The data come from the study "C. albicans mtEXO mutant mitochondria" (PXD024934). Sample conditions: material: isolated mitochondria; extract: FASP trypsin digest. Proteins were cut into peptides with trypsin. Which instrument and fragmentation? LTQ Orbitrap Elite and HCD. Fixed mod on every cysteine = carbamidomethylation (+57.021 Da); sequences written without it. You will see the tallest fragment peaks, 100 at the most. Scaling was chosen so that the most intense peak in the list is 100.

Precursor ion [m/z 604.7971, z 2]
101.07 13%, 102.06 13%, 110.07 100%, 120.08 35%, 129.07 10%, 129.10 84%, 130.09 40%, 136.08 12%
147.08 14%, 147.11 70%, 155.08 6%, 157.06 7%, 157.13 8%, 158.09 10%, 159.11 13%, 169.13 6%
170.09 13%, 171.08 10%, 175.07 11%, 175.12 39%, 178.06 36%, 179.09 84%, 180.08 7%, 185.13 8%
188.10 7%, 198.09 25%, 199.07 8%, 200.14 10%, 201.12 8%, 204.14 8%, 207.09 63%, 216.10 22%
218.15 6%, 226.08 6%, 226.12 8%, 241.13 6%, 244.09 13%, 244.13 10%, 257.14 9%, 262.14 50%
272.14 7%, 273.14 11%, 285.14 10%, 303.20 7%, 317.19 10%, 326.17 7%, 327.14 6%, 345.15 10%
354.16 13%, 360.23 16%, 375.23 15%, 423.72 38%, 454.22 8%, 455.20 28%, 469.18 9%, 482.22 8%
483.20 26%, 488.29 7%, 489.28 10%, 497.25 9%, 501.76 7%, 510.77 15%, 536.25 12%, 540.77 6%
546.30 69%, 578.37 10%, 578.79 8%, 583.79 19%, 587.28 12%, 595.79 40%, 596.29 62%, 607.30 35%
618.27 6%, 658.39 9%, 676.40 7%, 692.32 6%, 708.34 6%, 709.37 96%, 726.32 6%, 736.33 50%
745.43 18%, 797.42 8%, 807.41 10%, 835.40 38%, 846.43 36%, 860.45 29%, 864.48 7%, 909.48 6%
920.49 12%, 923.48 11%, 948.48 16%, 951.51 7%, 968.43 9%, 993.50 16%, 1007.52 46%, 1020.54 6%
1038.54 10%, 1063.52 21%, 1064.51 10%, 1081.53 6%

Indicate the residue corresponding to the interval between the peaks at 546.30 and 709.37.
Observed difference: 163.07. Matching residue: tyrosine (Y). Residue mass: 163.06.

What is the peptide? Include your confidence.
QSFHYGSLNR
Assignment confidence: confident

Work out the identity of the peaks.
- 175.12: y1
- 489.28: y4
- 546.30: y5
- 709.37: y6
- 846.43: y7
- 423.72: y7^2
- 993.50: y8
- 497.25: y8^2
- 540.77: y9^2
- 216.10: b2
- 158.09: y1-NH3
- 272.14: y2-NH3
- 198.09: b2-H2O
- 199.07: b2-NH3
- 482.22: b4-H2O
- 483.20: b4-NH3
- 101.07: a1
- 188.10: a2
- 595.79: prec-H2O^2
- 596.29: prec-NH3^2
- 110.07: immonium H
- 120.08: immonium F
- 136.08: immonium Y
Likely co-fragmented peptide: TRYDAEVLDK [z=2] - y1 147.11, y2 262.14, y3 375.23, b4 536.25, b6 736.33, b7 835.40, b8 948.48, b9 1063.52